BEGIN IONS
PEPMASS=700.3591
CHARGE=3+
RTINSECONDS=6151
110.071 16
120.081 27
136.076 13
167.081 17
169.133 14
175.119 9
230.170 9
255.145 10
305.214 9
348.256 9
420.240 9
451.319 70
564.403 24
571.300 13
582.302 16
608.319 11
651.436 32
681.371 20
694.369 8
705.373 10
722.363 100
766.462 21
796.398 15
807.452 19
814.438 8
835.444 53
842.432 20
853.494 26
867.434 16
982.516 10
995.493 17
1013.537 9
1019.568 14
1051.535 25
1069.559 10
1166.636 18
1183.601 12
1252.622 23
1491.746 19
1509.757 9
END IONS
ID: [+304.2071]-DSTNIFS[+79.9663]PSDSLK[+304.2071]
Estimated probability: 0.95
Runners-up: [+304.2071]-DSTNIFSPS[+79.9663]DSLK[+304.2071] 0.05
Molecular formula: C76[13C]14H146N17[15N]4O33P; Monoisotopic mass: 2098.0481 Da; Precursor mass error: +3.5 ppm; Protein: Ataxin-10 (Atxn10, Q9ER24); Observed mass: 2098.055 Da; Residues whose order the peaks leave open: S2-T3, S7-P8
Assigned peaks (best match): 451.319 (y1), 564.403 (y2), 651.436 (y3), 766.462 (y4), 853.494 (y5), 1491.746 (y10), 420.240 (b1), 608.319 (b3), 722.363 (b4), 835.444 (b5), 982.516 (b6), 1019.568 (y7-98), 1166.636 (y8-98), 1051.535 (b7-98), 694.369 (a4), 807.452 (a5), 120.081 (imm. F), 305.214 (cleaved tag)

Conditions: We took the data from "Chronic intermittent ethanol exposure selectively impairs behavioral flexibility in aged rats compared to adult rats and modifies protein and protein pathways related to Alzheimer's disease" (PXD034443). Sample from Rattus norvegicus. Protease used: trypsin. The mass spectrometer used for acquisition was Q Exactive HF.